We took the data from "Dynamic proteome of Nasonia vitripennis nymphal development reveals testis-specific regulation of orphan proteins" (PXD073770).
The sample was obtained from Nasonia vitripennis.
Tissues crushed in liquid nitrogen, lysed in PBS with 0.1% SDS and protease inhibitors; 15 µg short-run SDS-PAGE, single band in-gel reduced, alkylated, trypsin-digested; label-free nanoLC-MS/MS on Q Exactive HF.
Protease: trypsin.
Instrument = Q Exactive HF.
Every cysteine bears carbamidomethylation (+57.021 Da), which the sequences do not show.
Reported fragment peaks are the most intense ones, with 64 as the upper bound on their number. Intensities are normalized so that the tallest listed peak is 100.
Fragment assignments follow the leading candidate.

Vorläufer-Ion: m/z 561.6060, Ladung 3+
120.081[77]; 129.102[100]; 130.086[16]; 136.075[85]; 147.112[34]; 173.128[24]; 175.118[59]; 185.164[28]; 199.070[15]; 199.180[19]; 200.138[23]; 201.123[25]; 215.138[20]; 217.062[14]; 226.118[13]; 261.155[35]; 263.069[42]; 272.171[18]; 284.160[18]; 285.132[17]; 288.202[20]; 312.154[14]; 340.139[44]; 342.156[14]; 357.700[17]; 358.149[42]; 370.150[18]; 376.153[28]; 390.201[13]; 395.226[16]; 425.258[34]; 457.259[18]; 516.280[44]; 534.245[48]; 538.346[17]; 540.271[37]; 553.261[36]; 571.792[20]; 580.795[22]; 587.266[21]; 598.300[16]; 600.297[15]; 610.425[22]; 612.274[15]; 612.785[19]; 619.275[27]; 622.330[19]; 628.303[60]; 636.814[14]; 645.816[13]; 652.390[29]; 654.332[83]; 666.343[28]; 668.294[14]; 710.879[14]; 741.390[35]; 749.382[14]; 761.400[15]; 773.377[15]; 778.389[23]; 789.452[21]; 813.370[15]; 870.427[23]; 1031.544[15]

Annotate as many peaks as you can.
120.081 (immonium F), 175.118 (y1), 199.070 (b2-CH4SO), 263.069 (b2), 288.202 (y2), 312.154 (b3-CH4SO), 358.149 (b3-H2O), 376.153 (b3), 390.201 (internal IFE), 395.226 (y6^2), 425.258 (y3), 516.280 (y9^2), 538.346 (y4), 540.271 (prec-CH4SO^3), 571.792 (y10-H2O^2), 580.795 (y10^2), 645.816 (y11-NH3^2), 652.390 (y5), 654.332 (y11^2), 710.879 (y12^2), 789.452 (y6), 1031.544 (y9)

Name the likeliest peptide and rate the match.
M(+15.99)DIFENGAHNLHLR - 0.99

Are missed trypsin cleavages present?
There are none.

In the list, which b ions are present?
b2 and b3.

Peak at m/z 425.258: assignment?
m/z 425.258 is identified as y3, representing the last 3 residues (HLR), charge 1+.

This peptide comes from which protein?
AB hydrolase-1 domain-containing protein (100119762, A0A7M7HCX3), residues 264 to 277.